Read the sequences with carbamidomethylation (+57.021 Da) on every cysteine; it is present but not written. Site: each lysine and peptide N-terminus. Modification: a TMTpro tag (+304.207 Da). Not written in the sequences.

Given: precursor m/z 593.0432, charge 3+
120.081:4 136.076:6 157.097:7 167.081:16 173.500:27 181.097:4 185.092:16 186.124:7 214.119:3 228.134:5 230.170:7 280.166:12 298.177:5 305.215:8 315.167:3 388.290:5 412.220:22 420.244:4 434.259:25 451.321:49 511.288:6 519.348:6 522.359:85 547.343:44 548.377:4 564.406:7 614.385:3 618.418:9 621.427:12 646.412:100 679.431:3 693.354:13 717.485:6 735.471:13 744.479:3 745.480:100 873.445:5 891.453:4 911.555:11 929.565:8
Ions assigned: 157.10 int. PS-CO, 167.08 int. PS-H2O, 185.09 int. PS, 186.12 int. NV-CO, 214.12 int. NV, 228.13 int. LN, 280.17 int. PSL-H2O, 298.18 int. PSL, 305.22 cleaved tag, 315.17 int. SLN, 412.22 int. PSLN, 434.26 b1, 451.32 y1, 511.29 int. PSLNV, 519.35 a2, 522.36 y2, 547.34 b2, 618.42 a3, 621.43 y3, 646.41 b3, 717.49 a4, 735.47 y4, 745.48 b4, 911.56 b6-H2O, 929.57 b6
Leading candidate: EIVVPSLNVAK (very high)
Chemical formula: C69[13C]14H143N15[15N]4O22 | Calculated mass: 1776.1006 Da | Mass error: +4.0 ppm | Organism: Mus musculus | Order taken from the database: P5-S6

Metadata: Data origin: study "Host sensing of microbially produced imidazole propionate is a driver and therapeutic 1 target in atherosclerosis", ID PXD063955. Sample species: Mus musculus. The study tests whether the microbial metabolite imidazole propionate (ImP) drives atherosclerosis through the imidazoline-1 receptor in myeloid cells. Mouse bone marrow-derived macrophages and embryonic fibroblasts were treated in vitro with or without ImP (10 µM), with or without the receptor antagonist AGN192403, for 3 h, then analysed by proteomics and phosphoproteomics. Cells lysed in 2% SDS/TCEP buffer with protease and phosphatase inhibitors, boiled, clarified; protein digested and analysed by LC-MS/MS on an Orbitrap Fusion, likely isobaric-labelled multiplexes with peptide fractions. Enzyme: trypsin. Fragmentation by HCD; spectra measured on Orbitrap Fusion.